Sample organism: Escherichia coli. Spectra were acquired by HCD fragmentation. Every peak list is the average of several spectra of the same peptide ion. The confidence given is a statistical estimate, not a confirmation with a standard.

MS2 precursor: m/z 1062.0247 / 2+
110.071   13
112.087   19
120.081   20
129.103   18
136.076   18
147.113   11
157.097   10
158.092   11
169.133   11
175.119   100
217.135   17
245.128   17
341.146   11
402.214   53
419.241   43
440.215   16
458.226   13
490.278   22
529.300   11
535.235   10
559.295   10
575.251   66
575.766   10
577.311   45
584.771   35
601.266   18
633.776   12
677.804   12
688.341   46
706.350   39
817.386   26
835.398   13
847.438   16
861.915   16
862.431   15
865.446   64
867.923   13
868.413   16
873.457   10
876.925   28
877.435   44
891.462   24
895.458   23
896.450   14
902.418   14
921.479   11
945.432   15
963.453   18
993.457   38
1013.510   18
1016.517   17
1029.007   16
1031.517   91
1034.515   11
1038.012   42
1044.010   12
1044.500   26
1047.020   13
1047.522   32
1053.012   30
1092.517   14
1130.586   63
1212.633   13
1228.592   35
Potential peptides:
1. VGVDSVLVADVPVEESAPFR with a potassium ion in place of a proton (+37.956 Da) (unlocalised) (0.90)
Taxon: Escherichia coli
Marked peaks: 112.087 immonium R-NH3; 120.081 immonium F; 129.103 a2; 157.097 b2; 158.092 y1-NH3; 175.119 y1; 217.135 internal PF-CO; 245.128 internal PF; 402.214 y3-NH3; 419.241 y3; 490.278 y4; 559.295 y5-H2O; 577.311 y5; 688.341 y6-H2O; 706.350 y6; 817.386 y7-H2O; 835.398 y7; 993.457 b10; 1013.510 y9-H2O; 1031.517 y9; 1053.012 precursor-H2O(2+); 1130.586 y10; 1228.592 y11-NH3